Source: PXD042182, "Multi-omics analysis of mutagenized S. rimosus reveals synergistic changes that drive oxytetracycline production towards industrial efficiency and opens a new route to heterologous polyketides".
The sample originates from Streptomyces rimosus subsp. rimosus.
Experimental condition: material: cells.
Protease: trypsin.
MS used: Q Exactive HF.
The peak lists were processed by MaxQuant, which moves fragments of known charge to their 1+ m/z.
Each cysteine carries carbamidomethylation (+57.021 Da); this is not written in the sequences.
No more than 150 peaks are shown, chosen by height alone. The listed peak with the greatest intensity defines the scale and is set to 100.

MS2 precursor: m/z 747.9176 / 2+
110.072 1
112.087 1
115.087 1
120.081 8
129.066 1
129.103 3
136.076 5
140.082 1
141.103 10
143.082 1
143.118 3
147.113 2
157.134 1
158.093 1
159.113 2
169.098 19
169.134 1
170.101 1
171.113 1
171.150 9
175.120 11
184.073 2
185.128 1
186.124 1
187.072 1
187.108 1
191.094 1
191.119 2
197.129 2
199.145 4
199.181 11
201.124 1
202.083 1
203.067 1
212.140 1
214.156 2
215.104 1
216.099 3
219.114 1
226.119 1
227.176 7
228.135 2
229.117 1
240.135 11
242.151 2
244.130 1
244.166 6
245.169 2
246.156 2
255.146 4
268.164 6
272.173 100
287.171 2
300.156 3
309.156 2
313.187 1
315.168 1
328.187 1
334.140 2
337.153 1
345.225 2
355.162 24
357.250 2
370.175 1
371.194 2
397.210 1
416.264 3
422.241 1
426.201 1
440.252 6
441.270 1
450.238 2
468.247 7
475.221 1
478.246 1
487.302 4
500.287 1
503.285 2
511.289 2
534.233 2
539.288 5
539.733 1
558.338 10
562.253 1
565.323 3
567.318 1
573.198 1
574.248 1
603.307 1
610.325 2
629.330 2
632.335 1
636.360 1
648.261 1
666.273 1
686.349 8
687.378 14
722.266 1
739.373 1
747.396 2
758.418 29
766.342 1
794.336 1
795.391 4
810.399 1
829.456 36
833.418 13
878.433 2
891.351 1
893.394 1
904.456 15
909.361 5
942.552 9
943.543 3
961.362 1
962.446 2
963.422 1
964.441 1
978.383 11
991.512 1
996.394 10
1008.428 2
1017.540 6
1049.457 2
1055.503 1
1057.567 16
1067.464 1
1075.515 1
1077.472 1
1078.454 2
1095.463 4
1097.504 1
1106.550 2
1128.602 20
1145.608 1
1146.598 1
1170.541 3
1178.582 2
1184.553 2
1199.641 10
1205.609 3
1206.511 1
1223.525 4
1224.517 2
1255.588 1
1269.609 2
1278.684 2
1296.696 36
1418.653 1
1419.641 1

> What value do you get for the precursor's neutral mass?
First m/z − 1.00728, then × 2: 1493.821 Da.

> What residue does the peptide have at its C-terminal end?
Residue: arginine (R).

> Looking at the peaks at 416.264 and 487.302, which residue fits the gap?
Between the peaks lies a gap of 71.038, matching alanine (A), for which the residue mass is 71.037.

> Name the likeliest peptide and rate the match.
VVPAADLAAEAAAVAR (high)

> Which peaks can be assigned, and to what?
175.120 -> y(1) | 246.156 -> y(2) | 345.225 -> y(3) | 416.264 -> y(4) | 487.302 -> y(5) | 558.338 -> y(6) | 687.378 -> y(7) | 758.418 -> y(8) | 829.456 -> y(9) | 1057.567 -> y(11) | 1128.602 -> y(12) | 1199.641 -> y(13) | 1296.696 -> y(14) | 199.145 -> b(2) | 158.093 -> y(1)-NH3 | 1278.684 -> y(14)-H2O | 171.150 -> a(2) | 240.135 -> PAA internal | 242.151 -> AAV internal | 268.164 -> VPA internal | 300.156 -> ADL internal | 313.187 -> AAAV internal | 355.162 -> PAAD internal | 371.194 -> AADL internal | 468.247 -> PAADL internal | 539.288 -> PAADLA internal | 112.087 -> immonium R-NH3

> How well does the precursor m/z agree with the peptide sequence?
+0.3 ppm, based on a calculated m/z of 747.9174.

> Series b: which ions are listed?
b2.